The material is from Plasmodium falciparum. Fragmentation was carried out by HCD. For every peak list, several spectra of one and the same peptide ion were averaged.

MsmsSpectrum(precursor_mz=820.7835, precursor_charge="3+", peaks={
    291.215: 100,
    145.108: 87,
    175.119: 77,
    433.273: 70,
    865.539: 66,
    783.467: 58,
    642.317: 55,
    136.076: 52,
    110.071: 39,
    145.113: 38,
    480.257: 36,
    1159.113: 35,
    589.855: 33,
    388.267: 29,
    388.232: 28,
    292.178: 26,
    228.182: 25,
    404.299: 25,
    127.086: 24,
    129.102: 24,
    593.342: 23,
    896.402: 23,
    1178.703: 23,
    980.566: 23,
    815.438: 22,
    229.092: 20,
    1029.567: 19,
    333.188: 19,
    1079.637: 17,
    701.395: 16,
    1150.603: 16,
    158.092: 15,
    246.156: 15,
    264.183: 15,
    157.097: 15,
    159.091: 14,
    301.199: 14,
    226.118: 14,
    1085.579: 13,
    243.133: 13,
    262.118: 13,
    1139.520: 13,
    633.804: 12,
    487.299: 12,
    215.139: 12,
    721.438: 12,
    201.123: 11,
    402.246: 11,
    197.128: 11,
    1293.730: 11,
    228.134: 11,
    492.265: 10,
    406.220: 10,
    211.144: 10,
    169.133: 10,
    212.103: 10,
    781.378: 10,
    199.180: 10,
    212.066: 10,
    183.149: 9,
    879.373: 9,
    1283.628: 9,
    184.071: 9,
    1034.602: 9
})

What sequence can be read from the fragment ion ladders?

Since the precursor at m/z 820.7835 has charge 3+, its neutral mass is 2459.329 Da.

Series: y; read from: C-terminus; start: water plus a proton (19.018):
y1 175.119: +156.101 = R
y2 246.156: +71.037 = A
y3 333.188: +87.032 = S
y4 480.257: +147.069 = F
y5 593.342: +113.085 = L/I
y6 865.539: +272.197 = K(+144.10)
y7 980.566: +115.027 = D
y8 1079.637: +99.071 = V
y9 1178.703: +99.066 = V
y10 1293.730: +115.027 = D
From the last y ion to the intact peptide (MH+): 1166.61 = a stretch of undetermined residues

Reading from the N-terminal end, the b series starts at a proton (1.007):
b1 292.178: +291.171 = F with the terminal +144.10
b2 406.220: +114.042 = N
b ion 781.378: +375.158 = a stretch of undetermined residues

Joining the ladders at b 781.378 and y 1293.730: 386.24 = possibly K(+144.10) + N

That gives (+144.10)-FN[375.158 Da][386.24 Da]DVVDK(+144.10)LFSAR; these steps do not settle the rest. L = Leu or Ile.

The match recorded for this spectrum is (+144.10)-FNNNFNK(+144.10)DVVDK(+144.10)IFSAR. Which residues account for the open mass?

375.158: NNF, 375.154 by calculation
386.24: NK(+144.10), 386.240 by calculation
The peptide's calculated mass is 2459.329 Da.

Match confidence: confident, 99%
Assignments:
145.108  intact tag
158.092  y1-NH3
175.119  y1
246.156  y2
264.183  a1
292.178  b1
333.188  y3
406.220  b2
433.273  y6(2+)
480.257  y4
487.299  internal K(+144.10)DV
492.265  a3
589.855  y9(2+)
593.342  y5
781.378  b5
783.467  y11(2+)
865.539  y6
980.566  y7
1079.637  y8
1178.703  y9
1293.730  y10